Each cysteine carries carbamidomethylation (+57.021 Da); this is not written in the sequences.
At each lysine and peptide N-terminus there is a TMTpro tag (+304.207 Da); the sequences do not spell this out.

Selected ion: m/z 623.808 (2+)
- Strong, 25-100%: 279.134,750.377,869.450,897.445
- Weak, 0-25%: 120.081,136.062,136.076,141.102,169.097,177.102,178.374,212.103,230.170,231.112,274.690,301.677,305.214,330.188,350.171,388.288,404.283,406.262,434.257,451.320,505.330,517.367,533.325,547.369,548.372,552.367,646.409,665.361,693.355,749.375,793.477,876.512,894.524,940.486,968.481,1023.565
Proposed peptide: EVCGFAPY (98%)
Matched intensity: 71%
Bond coverage: 6 of 7
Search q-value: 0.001
Peak annotations: 279.134 (y2), 350.171 (y3), 434.257 (b1), 533.325 (b2), 693.355 (b3), 750.377 (b4), 897.445 (b5), 968.481 (b6), 406.262 (a1), 505.330 (a2), 665.361 (a3), 869.450 (a5), 940.486 (a6), 141.102 (internal-AP-28), 169.097 (internal-AP), 120.081 (F immonium), 136.076 (Y immonium), 305.214 (whole tag)

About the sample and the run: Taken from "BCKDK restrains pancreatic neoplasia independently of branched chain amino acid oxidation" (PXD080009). The material is from Mus musculus. Recorded for this sample: material: pancreas tissue; extract: phosphopeptide enrichment (Fe-NTA). The proteins had been digested by trypsin. Fragment spectra were generated by HCD and measured on Orbitrap Fusion Lumos.